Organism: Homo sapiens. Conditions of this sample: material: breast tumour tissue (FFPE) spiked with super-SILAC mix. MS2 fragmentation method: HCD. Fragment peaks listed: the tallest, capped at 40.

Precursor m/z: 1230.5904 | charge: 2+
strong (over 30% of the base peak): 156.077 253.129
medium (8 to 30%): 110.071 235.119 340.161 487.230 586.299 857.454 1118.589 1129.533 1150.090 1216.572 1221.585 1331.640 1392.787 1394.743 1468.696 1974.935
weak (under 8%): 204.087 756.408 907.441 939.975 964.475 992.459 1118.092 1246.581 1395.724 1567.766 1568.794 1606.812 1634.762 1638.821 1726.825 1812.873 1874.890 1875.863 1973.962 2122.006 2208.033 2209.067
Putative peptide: STSC[+57.0215]VLSSAVHSQC[+57.0215]VTGLVFSPH, probability 0.99
Molecular formula: C104H166N30O35S2; Precursor error: +3.6 ppm; Precursor neutral mass: 2459.166 Da
Ions assigned: Imm-H at 110.071, y1 at 156.077, y2-H2O at 235.119, y2 at 253.129, y3 at 340.161, y4 at 487.230, y5 at 586.299, y7 at 756.408, y8 at 857.454, a10 at 964.475, b10 at 992.459, b11 at 1129.533, b12 at 1216.572, p-H2O(2+) at 1221.585, y12 at 1331.640, y13 at 1468.696, y14 at 1567.766, y15 at 1638.821, y17 at 1812.873, b18 at 1874.890, b19 at 1973.962, b21 at 2208.033